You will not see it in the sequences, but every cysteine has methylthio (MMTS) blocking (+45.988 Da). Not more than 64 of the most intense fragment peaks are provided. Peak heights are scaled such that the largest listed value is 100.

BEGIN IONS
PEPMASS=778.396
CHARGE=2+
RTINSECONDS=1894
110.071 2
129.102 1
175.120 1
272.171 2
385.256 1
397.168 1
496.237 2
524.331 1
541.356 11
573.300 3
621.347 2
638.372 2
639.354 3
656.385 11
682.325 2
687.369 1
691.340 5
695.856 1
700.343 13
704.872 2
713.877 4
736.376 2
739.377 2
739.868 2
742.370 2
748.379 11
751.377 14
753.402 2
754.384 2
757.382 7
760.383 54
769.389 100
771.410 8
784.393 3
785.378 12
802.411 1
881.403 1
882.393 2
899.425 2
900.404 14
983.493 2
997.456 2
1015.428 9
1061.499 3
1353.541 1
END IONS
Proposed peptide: ESSLRPDDDRIPR
Confidence in the match: firm
PTMs: none | Molecular formula: C63H106N22O24 | Calculated mass: 1554.7750 Da | Matched intensity: 62% | Protein match: Eukaryotic translation initiation factor 3 subunit A (Eif3a, Q1JU68) | Location: 947-959 | Protein's organism: Rattus norvegicus | Observed mass: 1554.777 Da
Peak labels:
| m/z | ion |
|---|---|
| 769.389 | precursor-H2O^2+ |
| 900.404 | b8 |
| 785.378 | b7 |
| 656.385 | y5 |
| 541.356 | y4 |
| 1015.428 | b9 |
| 771.410 | y6 |
| 757.382 | a7 |
| 691.340 | b12^2+ |
| 713.877 | y12^2+ |
| 639.354 | y5-NH3 |
| 573.300 | b5 |
| 638.372 | y5-H2O |
| 754.384 | y6-NH3 |
| 882.393 | b8-H2O |
| 272.171 | y2 |
| 753.402 | y6-H2O |
| 704.872 | y12-H2O^2+ |
| 983.493 | y8 |
| 682.325 | b12-H2O^2+ |
| 175.120 | y1 |
| 524.331 | y4-NH3 |
| 385.256 | y3 |

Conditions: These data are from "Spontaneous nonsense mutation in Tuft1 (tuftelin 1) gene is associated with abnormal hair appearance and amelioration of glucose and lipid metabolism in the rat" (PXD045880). Sample origin: Rattus norvegicus. Sample details: strain: BXH6 recombinant inbred; material: liver; genotype: wild type. The protease here was trypsin. Acquired on Orbitrap Exploris 480 with HCD.